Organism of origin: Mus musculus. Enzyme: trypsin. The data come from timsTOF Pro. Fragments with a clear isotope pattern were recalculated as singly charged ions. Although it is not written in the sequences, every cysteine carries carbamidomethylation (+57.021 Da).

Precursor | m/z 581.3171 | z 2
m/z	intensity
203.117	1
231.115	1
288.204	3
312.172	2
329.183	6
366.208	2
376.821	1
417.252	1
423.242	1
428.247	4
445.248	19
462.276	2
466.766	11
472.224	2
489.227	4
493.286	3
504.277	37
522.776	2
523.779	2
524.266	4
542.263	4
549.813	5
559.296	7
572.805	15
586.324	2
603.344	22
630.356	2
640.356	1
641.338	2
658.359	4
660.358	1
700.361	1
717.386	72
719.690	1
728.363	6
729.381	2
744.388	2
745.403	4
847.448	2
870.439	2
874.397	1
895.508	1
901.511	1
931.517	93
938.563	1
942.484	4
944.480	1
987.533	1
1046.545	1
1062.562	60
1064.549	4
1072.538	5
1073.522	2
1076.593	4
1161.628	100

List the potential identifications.
1. VMK[+86.0368]NVSEIR (90%)

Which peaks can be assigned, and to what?
  203.117 a2
  231.115 b2
  288.204 y2
  329.183 K[+86.0368]N internal
  417.252 y3
  445.248 b3
  504.277 y4
  522.776 y8-H2O(2+)
  542.263 b4-NH3
  559.296 b4
  572.805 parent-NH3(2+)
  586.324 y5-NH3
  603.344 y5
  640.356 b5-H2O
  641.338 b5-NH3
  658.359 b5
  700.361 y6-NH3
  717.386 y6
  728.363 b6-NH3
  745.403 b6
  931.517 y7
  987.533 b8
  1062.562 y8
  1161.628 parent

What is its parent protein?
Cytochrome P450 2E1 (Cyp2e1, Q05421), residues 235 to 243.